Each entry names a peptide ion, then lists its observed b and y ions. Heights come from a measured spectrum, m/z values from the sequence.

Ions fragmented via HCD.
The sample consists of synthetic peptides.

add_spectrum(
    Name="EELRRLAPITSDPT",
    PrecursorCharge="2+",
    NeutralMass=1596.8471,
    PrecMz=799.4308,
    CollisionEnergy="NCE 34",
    msms={217.118: (12, "y2"), 590.346: (1, "b10++"), 633.862: (1, "b11++"), 670.388: (4, "y12++"), 691.375: (100, "b12++")}
)

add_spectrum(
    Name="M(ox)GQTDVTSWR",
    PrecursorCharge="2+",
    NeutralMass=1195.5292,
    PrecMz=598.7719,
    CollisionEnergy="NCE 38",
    msms={175.119: (63, "y1"), 205.064: (24, "b2"), 333.123: (26, "b3"), 361.198: (17, "y2"), 448.230: (39, "y3"), 549.197: (5, "b5"), 549.278: (81, "y4"), 648.346: (98, "y5"), 763.373: (62, "y6"), 864.421: (100, "y7"), 992.480: (14, "y8"), 1049.501: (28, "y9")}
)

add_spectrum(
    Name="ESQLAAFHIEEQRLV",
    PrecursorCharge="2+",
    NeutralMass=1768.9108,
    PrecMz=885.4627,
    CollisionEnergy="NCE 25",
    msms={345.140: (41, "b3"), 387.271: (11, "y3"), 458.225: (26, "b4"), 512.283: (7, "y8++"), 515.330: (41, "y4"), 529.262: (30, "b5"), 585.817: (7, "y9++"), 600.299: (33, "b6"), 621.336: (22, "y10++"), 644.373: (30, "y5"), 656.854: (30, "y11++"), 713.396: (30, "y12++"), 747.367: (22, "b7"), 770.381: (41, "b13++"), 773.415: (67, "y6"), 777.425: (26, "y13++"), 820.941: (37, "y14++"), 826.923: (70, "b14++"), 884.426: (37, "b8"), 886.499: (74, "y7"), 997.510: (41, "b9"), 1023.558: (100, "y8"), 1126.553: (15, "b10"), 1170.627: (70, "y9"), 1241.664: (70, "y10"), 1255.595: (19, "b11"), 1312.701: (44, "y11"), 1425.785: (11, "y12")}
)

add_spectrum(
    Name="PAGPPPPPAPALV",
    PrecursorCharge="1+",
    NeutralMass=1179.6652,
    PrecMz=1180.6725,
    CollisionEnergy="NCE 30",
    msms={169.097: (4, "b2"), 226.119: (6, "b3"), 323.171: (18, "b4"), 399.260: (5, "y4"), 420.224: (42, "b5"), 517.277: (32, "b6"), 567.350: (8, "y6"), 614.330: (25, "b7"), 664.403: (54, "y7"), 761.456: (92, "y8"), 782.420: (43, "b9"), 858.508: (100, "y9"), 950.509: (5, "b11"), 955.561: (46, "y10"), 1012.583: (22, "y11"), 1063.594: (9, "b12")}
)

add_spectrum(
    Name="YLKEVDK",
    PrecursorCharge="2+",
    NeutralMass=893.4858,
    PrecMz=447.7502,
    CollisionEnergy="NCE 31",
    msms={147.113: (100, "y1"), 262.140: (18, "y2"), 277.155: (11, "b2"), 309.676: (13, "y5++"), 361.208: (18, "y3"), 366.219: (15, "y6++"), 490.251: (37, "y4"), 534.292: (9, "b4"), 618.346: (100, "y5"), 731.430: (37, "y6"), 748.388: (7, "b6")}
)